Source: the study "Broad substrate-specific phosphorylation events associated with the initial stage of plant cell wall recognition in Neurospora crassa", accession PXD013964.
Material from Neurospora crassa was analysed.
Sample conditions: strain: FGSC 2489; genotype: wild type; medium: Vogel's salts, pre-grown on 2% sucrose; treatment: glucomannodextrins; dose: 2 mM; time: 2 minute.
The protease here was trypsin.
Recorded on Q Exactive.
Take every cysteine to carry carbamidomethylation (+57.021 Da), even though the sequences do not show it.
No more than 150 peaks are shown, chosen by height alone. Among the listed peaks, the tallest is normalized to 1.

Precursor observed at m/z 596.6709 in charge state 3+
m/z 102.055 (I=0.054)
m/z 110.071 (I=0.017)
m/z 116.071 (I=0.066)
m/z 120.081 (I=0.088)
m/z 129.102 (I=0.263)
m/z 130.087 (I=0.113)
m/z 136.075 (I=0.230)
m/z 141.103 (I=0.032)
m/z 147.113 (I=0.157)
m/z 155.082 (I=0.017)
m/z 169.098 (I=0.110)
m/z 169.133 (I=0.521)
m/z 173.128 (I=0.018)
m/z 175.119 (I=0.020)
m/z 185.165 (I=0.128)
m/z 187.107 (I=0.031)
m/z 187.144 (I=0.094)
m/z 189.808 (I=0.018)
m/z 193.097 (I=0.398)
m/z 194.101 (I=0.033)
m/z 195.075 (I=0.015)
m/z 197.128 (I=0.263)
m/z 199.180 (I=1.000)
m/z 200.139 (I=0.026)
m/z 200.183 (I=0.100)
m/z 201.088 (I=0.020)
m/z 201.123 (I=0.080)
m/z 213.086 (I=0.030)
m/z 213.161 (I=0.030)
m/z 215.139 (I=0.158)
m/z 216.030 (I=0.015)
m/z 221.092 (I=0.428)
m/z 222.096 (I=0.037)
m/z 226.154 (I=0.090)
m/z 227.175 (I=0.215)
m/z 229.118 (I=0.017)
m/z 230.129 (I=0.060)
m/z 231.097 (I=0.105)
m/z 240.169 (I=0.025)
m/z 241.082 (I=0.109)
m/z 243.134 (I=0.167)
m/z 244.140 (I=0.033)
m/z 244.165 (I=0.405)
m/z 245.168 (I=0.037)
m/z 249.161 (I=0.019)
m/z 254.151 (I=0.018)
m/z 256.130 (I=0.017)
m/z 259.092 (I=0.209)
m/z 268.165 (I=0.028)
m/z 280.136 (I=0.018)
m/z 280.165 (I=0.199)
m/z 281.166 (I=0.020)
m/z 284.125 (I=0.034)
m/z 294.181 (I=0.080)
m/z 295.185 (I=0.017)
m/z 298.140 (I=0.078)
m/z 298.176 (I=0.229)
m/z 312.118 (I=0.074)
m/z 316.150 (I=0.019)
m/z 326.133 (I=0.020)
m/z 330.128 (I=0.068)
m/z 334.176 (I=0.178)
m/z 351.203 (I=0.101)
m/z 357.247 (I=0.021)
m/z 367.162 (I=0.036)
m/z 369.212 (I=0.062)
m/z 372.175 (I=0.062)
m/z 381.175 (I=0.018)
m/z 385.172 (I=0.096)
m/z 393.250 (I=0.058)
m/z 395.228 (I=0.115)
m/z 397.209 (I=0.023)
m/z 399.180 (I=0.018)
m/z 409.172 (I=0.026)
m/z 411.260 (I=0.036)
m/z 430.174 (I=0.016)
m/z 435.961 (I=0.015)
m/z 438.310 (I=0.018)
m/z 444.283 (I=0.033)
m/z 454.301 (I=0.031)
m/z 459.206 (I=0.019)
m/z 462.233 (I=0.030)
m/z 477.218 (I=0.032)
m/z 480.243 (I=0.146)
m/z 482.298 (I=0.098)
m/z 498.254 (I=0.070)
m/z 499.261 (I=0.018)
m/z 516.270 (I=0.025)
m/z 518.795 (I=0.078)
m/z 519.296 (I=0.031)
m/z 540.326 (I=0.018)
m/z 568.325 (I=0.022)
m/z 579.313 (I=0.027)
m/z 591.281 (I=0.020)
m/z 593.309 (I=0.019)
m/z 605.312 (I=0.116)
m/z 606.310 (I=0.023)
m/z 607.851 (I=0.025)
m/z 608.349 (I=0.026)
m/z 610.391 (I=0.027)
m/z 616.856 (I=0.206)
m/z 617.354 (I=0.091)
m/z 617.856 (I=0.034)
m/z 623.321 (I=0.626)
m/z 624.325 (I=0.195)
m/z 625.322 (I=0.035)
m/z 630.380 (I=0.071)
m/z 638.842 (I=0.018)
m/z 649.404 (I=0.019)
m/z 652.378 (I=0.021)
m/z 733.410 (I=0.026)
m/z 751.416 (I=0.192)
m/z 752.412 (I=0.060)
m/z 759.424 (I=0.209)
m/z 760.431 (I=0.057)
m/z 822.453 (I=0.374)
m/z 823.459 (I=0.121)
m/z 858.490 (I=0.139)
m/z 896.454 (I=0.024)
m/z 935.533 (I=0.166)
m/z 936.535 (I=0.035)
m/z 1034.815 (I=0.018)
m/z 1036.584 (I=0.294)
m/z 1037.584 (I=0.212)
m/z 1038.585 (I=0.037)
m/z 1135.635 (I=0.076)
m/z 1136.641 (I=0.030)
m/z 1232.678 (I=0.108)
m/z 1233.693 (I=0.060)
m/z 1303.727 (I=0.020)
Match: IIEEAPVTIAKPMTFK
Match probability: 99%
Other possibilities: none found
Formula: C83H138N18O23S | Bond coverage: 12 of 15 | Protein match: Acetyl-CoA carboxylase (NCU08535, Q7SBL5)
Peak identities:
- y1, 147.113
- y2, 294.181
- y3, 395.228
- y5, 623.321
- y6, 751.416
- y7, 822.453
- y8, 935.533
- y9, 1036.584
- y9++, 518.795
- y10++, 568.325
- y11++, 616.856
- y12++, 652.378
- b2, 227.175
- y1-H2O, 129.102
- y1-NH3, 130.087
- y5-H2O, 605.312
- y6-H2O, 733.410
- y11-H2O++, 607.851
- y11-NH3++, 608.349
- a2, 199.180
- int APV, 268.165
- int PVT-H2O, 280.165
- int EAP, 298.140
- int PVT, 298.176
- int EEA-H2O, 312.118
- int EEA, 330.128
- int APVT, 369.212
- int IEE, 372.175
- int EAPV, 397.209
- int PVTI, 411.260
- int PMTF, 477.218
- int PVTIA, 482.298
- int PVTIAK, 610.391
- imm(E), 102.055
- imm(F), 120.081
- a2 M+1, 200.183
- int PVT-H2O M+1, 281.166
- y2 M+1, 295.185
- y9++ M+1, 519.296
- y5-H2O M+1, 606.310
- y11++ M+1, 617.354
- y11++ M+2, 617.856
- y5 M+1, 624.325
- y7 M+1, 823.459
- y8 M+1, 936.535
- y9 M+1, 1037.584
- y9 M+2, 1038.585